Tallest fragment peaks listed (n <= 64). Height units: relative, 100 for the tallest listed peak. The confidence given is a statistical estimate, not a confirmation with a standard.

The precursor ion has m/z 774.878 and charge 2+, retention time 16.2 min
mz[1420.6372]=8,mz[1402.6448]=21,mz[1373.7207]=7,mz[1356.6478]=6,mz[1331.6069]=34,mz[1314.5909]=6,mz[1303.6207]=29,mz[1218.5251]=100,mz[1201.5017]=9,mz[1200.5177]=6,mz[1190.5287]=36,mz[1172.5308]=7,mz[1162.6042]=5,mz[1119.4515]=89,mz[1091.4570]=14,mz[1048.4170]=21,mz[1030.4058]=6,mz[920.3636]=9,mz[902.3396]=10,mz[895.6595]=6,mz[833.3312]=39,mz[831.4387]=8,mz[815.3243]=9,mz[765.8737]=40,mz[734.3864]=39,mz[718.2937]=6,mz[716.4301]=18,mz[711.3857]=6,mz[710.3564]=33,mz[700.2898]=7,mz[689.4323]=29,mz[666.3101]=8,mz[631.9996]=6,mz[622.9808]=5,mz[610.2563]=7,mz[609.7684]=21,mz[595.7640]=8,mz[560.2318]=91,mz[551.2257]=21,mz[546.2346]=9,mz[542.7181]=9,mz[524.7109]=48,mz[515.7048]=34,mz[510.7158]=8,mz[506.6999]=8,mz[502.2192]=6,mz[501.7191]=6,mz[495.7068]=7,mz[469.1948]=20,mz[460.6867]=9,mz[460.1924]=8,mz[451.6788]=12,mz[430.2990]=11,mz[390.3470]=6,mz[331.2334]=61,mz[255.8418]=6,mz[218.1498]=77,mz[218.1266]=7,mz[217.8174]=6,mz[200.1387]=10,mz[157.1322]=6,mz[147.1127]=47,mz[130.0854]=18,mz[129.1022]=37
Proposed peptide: ETRDSEDSQAVIAK (prob. 0.99)
Intensity explained: 81%; Backbone bonds with an ion: 10 of 13; Measured neutral mass: 1547.741 Da
Fragment assignments:
1218.5251	b(11)
560.2318	b(10)++
1119.4515	b(10)
218.1498	y(2)
331.2334	y(3)
524.7109	b(9)++
147.1127	y(1)
765.8737	precursor-H2O++
833.3312	b(7)
129.1022	y(1)-H2O
1190.5287	a(11)
1331.6069	b(12)
515.7048	b(9)-H2O++
710.3564	y(13)++
1303.6207	a(12)
551.2257	b(10)-H2O++
1402.6448	b(13)
1048.4170	b(9)
609.7684	b(11)++
130.0854	y(1)-NH3
716.4301	y(7)
1091.4570	a(10)
451.6788	b(8)-H2O++
430.2990	y(4)
902.3396	b(8)-H2O
200.1387	y(2)-H2O
460.6867	b(8)++
815.3243	b(7)-H2O
1201.5017	b(11)-NH3
920.3636	b(8)
666.3101	b(12)++
700.2898	b(6)-H2O
718.2937	b(6)
502.2192	b(4)
1030.4058	b(9)-H2O
1200.5177	b(11)-H2O
1314.5909	b(12)-NH3

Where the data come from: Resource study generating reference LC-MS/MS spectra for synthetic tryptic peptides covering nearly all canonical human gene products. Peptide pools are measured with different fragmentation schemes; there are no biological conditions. Fragmentation type: HCD. Source: synthetic peptides.